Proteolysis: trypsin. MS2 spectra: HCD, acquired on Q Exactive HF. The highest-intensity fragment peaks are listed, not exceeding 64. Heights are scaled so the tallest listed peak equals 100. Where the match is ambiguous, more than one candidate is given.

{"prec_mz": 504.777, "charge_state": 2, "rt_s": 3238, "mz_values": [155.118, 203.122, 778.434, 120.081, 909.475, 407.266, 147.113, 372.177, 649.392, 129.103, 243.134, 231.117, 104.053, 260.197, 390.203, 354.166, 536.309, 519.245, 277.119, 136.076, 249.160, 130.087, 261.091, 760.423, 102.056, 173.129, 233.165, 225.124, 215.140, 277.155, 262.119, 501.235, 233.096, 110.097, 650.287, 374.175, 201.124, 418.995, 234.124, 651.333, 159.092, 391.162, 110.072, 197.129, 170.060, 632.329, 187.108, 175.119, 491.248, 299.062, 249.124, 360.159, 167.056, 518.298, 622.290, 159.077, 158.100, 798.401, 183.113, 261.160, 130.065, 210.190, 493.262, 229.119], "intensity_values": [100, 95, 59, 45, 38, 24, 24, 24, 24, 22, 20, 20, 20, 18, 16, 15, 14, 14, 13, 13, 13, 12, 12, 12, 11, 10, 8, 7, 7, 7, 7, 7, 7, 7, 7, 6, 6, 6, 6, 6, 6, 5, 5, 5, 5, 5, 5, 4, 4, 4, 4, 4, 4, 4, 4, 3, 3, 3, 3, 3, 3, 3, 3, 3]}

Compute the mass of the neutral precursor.
In daltons, 1007.539, from (m/z − 1.00728) × 2.

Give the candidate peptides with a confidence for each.
VMELEFIK
Match confidence: 99%

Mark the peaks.
a2	203.122
y6	778.434
F immonium	120.081
y7	909.475
y3	407.266
y1	147.113
int. ELE	372.177
y5	649.392
y1-H2O	129.103
int. EL	243.134
b2	231.117
M immonium	104.053
y2	260.197
int. LEF	390.203
int. ELE-H2O	354.166
y4	536.309
int. ELEF	519.245
int. EF	277.119
y1-NH3	130.087
int. ME	261.091
y6-H2O	760.423
E immonium	102.056
int. FI-CO	233.165
int. EL-H2O	225.124
int. EL-CO	215.140
int. ME-CO	233.096
int. MEL	374.175
int. EF-CO	249.124
b3	360.159
y4-H2O	518.298
int. FI	261.160

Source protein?
Serine/threonine-protein phosphatase 2A 65 kDa regulatory subunit A alpha isoform-like (LOC116298252, A0A6P8IC47, Actinia tenebrosa), residues 195 to 202.